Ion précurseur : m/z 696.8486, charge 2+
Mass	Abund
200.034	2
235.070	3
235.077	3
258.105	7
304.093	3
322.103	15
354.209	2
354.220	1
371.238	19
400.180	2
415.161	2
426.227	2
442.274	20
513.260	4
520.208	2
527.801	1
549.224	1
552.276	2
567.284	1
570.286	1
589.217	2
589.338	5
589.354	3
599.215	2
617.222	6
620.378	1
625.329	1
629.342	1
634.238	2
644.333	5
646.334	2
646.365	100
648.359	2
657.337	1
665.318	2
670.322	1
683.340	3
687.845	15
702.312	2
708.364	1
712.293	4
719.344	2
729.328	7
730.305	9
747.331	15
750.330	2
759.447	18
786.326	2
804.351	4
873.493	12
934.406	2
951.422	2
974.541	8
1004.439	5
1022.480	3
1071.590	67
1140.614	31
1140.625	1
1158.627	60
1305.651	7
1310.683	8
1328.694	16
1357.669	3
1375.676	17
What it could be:
* SM(+15.99)SPTNIGFAPVR: 99%
Precursor mass error: -2.9 ppm | From protein: TonB dependent receptor (CCNA_03615, A0A0H3CDK2) | Location: 473-485 | Species: Caulobacter vibrioides | Precursor neutral mass: 1391.683 Da | Peptide ends: one end was not made by the enzyme
Ion assignments: 235.077: b(2), 304.093: b(3)-H2O, 322.103: b(3), 354.209: y(3)-NH3, 371.238: y(3), 400.180: internal SPTN, 442.274: y(4), 520.208: b(5), 589.338: y(5), 617.222: b(6)-NH3, 629.342: y(6)-NH3, 634.238: b(6), 644.333: y(12)-H2O++, 646.365: y(6), 687.845: precursor-H2O++, 729.328: b(7)-H2O, 730.305: b(7)-NH3, 747.331: b(7), 759.447: y(7), 804.351: b(8), 873.493: y(8), 934.406: b(9)-NH3, 951.422: b(9), 974.541: y(9), 1004.439: b(10)-H2O, 1022.480: b(10), 1071.590: y(10), 1140.614: y(11)-H2O, 1158.627: y(11), 1305.651: y(12)

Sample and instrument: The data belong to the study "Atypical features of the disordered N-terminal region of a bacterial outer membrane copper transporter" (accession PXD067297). Organism of origin: Caulobacter vibrioides NA1000. The sample: strain: NA1000; medium: PYE. The peptides come from proteins digested with trypsin. Acquisition was done on timsTOF Pro.